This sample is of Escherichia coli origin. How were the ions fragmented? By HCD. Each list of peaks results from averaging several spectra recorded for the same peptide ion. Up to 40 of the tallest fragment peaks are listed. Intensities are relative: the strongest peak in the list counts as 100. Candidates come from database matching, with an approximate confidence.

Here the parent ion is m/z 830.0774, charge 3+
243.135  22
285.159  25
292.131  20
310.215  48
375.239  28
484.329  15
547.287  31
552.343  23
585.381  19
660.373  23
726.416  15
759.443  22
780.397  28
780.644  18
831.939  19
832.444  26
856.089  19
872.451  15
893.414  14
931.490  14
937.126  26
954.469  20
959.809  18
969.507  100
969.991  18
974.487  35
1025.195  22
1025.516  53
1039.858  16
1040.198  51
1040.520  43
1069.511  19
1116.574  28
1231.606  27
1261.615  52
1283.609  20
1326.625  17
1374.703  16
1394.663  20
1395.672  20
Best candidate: VYGYN(deam)N(deam)IPDEPVQASLIMGIHR (confidence 0.55); else DPTATMYEQLTYSEVLEKELK (confidence 0.10)
Peak identities under the best match:
* 726.416 = y6
* 831.939 = y15++
* 832.444 = y15++ iso1